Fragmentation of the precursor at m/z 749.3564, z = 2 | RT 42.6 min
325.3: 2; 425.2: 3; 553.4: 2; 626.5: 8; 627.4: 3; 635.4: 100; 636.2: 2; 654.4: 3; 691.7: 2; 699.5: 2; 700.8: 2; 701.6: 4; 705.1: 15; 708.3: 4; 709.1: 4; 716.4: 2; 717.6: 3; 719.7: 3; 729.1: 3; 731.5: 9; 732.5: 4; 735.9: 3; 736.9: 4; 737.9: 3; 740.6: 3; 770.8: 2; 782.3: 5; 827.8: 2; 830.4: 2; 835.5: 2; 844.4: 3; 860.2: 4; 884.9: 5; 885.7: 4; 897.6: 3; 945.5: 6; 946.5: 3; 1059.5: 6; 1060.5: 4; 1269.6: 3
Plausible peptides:
1. DLPLNYQTQM[Oxidation]MK (55%)
2. DLPLNYQTQMM[Oxidation]K (45%)
The fragments leave the site open.
Observed mass: 1496.698 Da
Annotated peaks (first sequence):
325.3: 2 ?; 425.2: 3 y3; 553.4: 2 ?; 626.5: 8 ?; 627.4: 3 ?; 635.4: 100 y10^2; 636.2: 2 ?; 654.4: 3 y5; 691.7: 2 ?; 699.5: 2 ?; 700.8: 2 ?; 701.6: 4 ?; 705.1: 15 ?; 708.3: 4 ?; 709.1: 4 ?; 716.4: 2 b6; 717.6: 3 ?; 719.7: 3 ?; 729.1: 3 ?; 731.5: 9 ?; 732.5: 4 ?; 735.9: 3 ?; 736.9: 4 ?; 737.9: 3 ?; 740.6: 3 ?; 770.8: 2 ?; 782.3: 5 y6; 827.8: 2 ?; 830.4: 2 ?; 835.5: 2 ?; 844.4: 3 b7; 860.2: 4 ?; 884.9: 5 ?; 885.7: 4 ?; 897.6: 3 ?; 945.5: 6 ?; 946.5: 3 ?; 1059.5: 6 y8; 1060.5: 4 y8 13C; 1269.6: 3 y10

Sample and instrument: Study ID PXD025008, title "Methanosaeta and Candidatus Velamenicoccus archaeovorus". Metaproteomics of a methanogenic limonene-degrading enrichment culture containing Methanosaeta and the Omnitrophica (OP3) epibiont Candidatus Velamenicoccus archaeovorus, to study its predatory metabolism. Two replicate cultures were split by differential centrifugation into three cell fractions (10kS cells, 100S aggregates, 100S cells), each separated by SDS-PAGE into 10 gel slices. Protein cleavage by trypsin. The peptide ions were fragmented by CID; the mass spectrometer was LTQ Orbitrap Velos. Expect fragment mass errors of up to 0.5 m/z.